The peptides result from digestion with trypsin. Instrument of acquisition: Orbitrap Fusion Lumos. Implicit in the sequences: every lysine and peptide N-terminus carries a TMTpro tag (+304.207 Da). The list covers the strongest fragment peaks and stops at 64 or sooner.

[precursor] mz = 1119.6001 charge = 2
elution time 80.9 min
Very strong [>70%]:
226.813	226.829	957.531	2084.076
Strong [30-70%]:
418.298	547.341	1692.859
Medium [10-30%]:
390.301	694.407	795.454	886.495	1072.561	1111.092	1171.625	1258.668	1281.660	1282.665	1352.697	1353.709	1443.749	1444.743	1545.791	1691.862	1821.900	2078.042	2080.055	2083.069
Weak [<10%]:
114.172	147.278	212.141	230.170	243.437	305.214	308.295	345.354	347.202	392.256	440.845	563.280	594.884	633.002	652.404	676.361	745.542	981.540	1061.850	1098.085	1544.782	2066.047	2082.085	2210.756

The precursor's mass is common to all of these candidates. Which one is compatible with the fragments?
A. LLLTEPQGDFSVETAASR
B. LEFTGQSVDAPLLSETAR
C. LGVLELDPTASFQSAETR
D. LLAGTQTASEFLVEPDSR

B fits best.

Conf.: 0.99
Fragment matches: 347.202: y3, 563.280: y5, 676.361: y6, 886.495: y8, 957.531: y9, 1072.561: y10, 1171.625: y11, 1258.668: y12, 1443.749: y14, 1544.782: y15, 1691.862: y16, 418.298: b1, 547.341: b2, 694.407: b3, 795.454: b4, 1281.660: b9, 1352.697: b10, 1545.791: b12-NH3, 390.301: a1, 1111.092: parent-NH3++, 305.214: tag ion, 1282.665: b9 M+1, 1353.709: b10 M+1, 1444.743: y14 M+1